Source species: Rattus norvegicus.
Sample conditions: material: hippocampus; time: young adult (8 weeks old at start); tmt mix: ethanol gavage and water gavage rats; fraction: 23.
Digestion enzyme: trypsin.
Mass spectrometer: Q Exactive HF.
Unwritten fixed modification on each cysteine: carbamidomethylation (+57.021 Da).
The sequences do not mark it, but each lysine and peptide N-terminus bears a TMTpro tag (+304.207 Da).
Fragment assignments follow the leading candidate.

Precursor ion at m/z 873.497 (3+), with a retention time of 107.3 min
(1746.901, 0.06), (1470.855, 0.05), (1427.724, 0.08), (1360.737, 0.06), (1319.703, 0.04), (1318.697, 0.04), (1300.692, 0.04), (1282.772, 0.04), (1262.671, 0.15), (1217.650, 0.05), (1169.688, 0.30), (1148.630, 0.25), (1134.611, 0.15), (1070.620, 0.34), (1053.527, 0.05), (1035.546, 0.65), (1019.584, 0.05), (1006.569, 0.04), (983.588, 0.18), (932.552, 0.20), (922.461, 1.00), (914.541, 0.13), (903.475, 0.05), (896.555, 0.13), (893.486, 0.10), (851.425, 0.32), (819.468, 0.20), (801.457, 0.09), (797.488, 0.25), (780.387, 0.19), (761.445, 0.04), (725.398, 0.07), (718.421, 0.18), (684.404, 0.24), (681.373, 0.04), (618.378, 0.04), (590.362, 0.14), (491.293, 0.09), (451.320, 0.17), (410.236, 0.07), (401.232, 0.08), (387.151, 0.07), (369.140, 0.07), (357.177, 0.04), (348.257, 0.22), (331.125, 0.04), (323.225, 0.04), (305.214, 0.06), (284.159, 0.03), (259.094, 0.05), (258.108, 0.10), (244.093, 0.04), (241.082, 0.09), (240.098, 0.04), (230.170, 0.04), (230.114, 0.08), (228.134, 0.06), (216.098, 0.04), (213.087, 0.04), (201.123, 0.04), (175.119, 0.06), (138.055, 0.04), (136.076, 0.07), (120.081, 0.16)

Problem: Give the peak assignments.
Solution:
* 175.12 = y1 +R
* 684.40 = y6
* 797.49 = y7 +L
* 896.56 = y8 +V
* 983.59 = y9 +S
* 1070.62 = y10 +S
* 1169.69 = y11 +V
* 1282.77 = y12 +L
* 1470.86 = y14 +ST
* 780.39 = b4
* 851.43 = b5 +A
* 922.46 = b6 +A
* 1035.55 = b7 +I
* 1148.63 = b8 +I
* 1217.65 = b9-H2O
* 1318.70 = b10-H2O
* 201.12 = int(SL)
* 258.11 = int(DAA)
* 305.21 = whole tag
* 1319.70 = b10-H2O isotope

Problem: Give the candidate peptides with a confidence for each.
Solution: CSLDAAIISTLVSSVLPVELAR
Assignment confidence: 0.99
Other contenders: none

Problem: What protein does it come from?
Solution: NCK interacting protein with SH3 domain (Nckipsd, D3ZWX4), residues 517 to 538; it is shared, with other genes numbering 1.

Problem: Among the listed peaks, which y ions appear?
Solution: y1, y6, y7, y8, y9, y10, y11, y12 and y14.

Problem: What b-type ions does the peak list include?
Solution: b4, b5, b6, b7 and b8.

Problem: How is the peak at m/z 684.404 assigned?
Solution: At m/z 684.404 the ion is y6, which denotes the last 6 residues (PVELAR), charge 1+.